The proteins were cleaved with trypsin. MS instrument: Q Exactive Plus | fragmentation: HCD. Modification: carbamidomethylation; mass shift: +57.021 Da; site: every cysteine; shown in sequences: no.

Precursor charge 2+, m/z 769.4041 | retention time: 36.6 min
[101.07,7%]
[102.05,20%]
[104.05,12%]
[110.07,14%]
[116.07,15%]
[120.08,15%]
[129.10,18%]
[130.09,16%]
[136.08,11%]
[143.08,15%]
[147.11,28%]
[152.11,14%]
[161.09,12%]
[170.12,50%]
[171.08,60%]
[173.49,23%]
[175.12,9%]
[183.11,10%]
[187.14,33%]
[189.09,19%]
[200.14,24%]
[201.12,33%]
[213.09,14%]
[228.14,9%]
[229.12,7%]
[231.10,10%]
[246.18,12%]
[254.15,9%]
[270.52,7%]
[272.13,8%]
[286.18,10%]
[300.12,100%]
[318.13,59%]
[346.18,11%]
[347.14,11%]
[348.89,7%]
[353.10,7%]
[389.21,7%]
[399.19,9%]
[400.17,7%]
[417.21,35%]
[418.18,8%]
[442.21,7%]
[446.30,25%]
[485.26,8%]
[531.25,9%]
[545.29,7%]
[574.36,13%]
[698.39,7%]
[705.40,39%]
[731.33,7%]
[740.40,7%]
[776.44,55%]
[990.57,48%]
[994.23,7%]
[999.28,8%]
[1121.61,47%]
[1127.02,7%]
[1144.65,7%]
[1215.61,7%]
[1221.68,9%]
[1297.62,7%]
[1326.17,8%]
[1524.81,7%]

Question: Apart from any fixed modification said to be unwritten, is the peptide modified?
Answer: Yes. To be listed: hydroxyisobutyrylation on K6.

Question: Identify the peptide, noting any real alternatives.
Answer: {"STEVMK[+86.0368]AMQSLVK": 0.90}

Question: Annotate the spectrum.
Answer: y1 = 147.11, y2 = 246.18, y4 = 446.30, y5 = 574.36, y6 = 705.40, y7 = 776.44, y8 = 990.57, y9 = 1121.61, b2 = 189.09, b3 = 318.13, b7 2+ = 417.21, y1-H2O = 129.10, y1-NH3 = 130.09, b2-H2O = 171.08, b3-H2O = 300.12, b4-H2O = 399.19, a2 = 161.09, internal SL-H2O = 183.11, internal SL = 201.12, internal TE-H2O = 213.09, internal EV = 229.12, internal TE = 231.10, internal K[+86.0368]A = 286.18, internal MK[+86.0368] = 346.18, internal MQS = 347.14, internal AMQS = 418.18, immonium Q = 101.07, immonium E = 102.05, immonium M = 104.05

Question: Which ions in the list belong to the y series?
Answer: y1, y2, y4, y5, y6, y7, y8 and y9.

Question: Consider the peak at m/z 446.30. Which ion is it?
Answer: Ion y4 is the peak at m/z 446.30: the last 4 residues (SLVK), charge 1+.

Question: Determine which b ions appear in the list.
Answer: b2, b3 and b7.

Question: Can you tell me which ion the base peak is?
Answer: The signal at m/z 300.12 corresponds to b3-H2O, namely the first 3 residues (STE), charge 1+ after loss of water.